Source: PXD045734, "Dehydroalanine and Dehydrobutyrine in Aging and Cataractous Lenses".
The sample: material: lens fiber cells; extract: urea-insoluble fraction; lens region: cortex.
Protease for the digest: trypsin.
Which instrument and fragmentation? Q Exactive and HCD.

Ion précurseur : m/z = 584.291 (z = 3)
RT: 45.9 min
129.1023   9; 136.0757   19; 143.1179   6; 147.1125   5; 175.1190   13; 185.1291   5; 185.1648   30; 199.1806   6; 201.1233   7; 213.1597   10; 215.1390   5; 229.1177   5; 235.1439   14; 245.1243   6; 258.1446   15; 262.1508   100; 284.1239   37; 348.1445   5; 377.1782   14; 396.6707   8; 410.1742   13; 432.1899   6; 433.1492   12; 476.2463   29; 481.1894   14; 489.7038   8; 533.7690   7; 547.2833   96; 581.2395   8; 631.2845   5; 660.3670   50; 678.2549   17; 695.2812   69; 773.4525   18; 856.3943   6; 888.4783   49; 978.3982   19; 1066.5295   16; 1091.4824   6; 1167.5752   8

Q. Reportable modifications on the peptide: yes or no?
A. Yes, the following: oxidation on M3.

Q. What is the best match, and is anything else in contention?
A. YVM[+15.9949]GNNPADLLAVDSR [99%]

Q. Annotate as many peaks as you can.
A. 262.15 = y2, 547.28 = y5, 695.28 = b6, 660.37 = y6, 888.48 = y8, 284.12 = internal-PAD, 476.25 = y4, 978.40 = b9, 136.08 = Imm-Y, 773.45 = y7, 678.25 = b6-NH3, 235.14 = a2, 377.18 = y3, 175.12 = y1, 410.17 = b3, 433.15 = internal-M[+15.9949]GNN, 581.24 = b5, 201.12 = internal-DL-CO, 1091.48 = b10, 631.28 = b6-CH4SO, 185.13 = internal-LA, 229.12 = internal-DL

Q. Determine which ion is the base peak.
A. Peak at m/z 262.1508, assigned y2: the last 2 residues (SR), charge 1+.